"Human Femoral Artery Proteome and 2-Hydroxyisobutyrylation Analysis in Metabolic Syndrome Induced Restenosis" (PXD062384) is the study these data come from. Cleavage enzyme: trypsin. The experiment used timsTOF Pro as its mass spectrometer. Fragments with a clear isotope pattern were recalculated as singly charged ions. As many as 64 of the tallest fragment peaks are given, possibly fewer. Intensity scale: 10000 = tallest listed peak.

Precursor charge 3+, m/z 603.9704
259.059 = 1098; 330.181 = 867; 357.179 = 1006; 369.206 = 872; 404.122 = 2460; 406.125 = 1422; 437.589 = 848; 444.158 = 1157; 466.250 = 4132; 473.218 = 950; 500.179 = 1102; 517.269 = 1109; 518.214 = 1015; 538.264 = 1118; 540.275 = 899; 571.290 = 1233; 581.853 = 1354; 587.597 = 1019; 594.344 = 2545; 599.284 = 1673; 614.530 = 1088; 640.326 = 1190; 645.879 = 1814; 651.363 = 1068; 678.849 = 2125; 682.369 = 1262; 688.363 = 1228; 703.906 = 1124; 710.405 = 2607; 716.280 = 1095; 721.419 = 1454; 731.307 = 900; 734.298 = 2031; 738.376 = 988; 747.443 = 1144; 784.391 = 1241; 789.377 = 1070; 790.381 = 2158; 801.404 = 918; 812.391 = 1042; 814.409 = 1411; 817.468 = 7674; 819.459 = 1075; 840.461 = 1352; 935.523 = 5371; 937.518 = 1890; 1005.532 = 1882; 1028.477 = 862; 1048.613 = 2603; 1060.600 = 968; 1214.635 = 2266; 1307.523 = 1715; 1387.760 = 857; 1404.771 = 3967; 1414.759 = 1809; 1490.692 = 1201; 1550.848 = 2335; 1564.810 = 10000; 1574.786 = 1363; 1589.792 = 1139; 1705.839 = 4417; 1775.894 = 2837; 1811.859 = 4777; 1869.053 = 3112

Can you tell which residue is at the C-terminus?
R, arginine.

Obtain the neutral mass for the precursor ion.
The m/z less the proton mass (1.00728), all multiplied by 3, is 1808.889 Da.

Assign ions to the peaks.
369.206 y3 +HGR, 466.250 y4 +P, 594.344 y5 +K, 935.523 y8 +PIM, 1048.613 y9 +L, 645.879 y11^2+ +EL, 1404.771 y12 +N, 1564.810 y13 +C[Carbamidomethyl], 406.125 b3 +NMC[Carbamidomethyl], 1387.760 y12-NH3, 357.179 internal-NEL, 404.122 internal-C[Carbamidomethyl]NE

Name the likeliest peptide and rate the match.
NMC[Carbamidomethyl]NELLPIMKPHGR (0.99)